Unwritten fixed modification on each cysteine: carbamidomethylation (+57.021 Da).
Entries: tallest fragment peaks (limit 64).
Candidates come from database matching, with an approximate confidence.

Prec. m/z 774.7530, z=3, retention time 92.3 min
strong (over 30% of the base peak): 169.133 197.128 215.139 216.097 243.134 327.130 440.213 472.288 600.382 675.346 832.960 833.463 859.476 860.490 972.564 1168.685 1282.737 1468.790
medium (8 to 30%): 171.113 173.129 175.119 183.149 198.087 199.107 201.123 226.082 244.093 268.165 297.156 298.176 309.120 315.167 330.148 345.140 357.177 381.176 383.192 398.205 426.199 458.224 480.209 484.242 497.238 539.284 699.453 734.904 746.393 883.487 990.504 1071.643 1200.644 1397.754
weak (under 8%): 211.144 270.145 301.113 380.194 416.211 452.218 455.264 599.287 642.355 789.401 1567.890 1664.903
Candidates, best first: {"IENTVTPVADNPVLCVKPVTR": "99%"}
Calculated monoisotopic mass: 2321.2413 Da | Error: -1.8 ppm | Share of listed intensity explained: 81% | Bond coverage: 16 of 20 | Protein match: Phosphatidylinositol-specific phospholipase C X domain-containing protein (LOC100805096, I1K702) | Observed mass: 2321.237 Da
Fragment ions: PV-CO internal at 169.133, VA internal at 171.113, TV-CO internal at 173.129, y1 at 175.119, PV internal at 197.128, NT-H2O internal at 198.087, TP internal at 199.107, TV internal at 201.123, a2 at 215.139, NT internal at 216.097, EN-H2O internal at 226.082, b2 at 243.134, EN internal at 244.093, PVA internal at 268.165, NTV-H2O internal at 297.156, VTP internal at 298.176, ADN internal at 301.113, NTV internal at 315.167, DNP internal at 327.130, ENT internal at 345.140, b3 at 357.177, PVAD internal at 383.192, NTVT internal at 416.211, DNPV internal at 426.199, b4-H2O at 440.213, y4-NH3 at 455.264, b4 at 458.224, y4 at 472.288, PVADN internal at 497.238, b5-H2O at 539.284, y5 at 600.382, y6 at 699.453, y13++ at 734.904, y15++ at 832.960, y15++ isotope at 833.463, y7 at 859.476, y16++ at 883.487, y8 at 972.564, y9 at 1071.643, y10 at 1168.685, y11 at 1282.737, y12 at 1397.754, y13 at 1468.790, y15 at 1664.903

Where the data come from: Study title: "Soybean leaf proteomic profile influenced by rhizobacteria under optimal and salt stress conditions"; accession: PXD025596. organism=Glycine max. Recorded for this sample: material: leaf; setting: growth chamber, vermiculite; time: 28 days after planting. Proteolysis was carried out with trypsin. These spectra were measured on Q Exactive HF.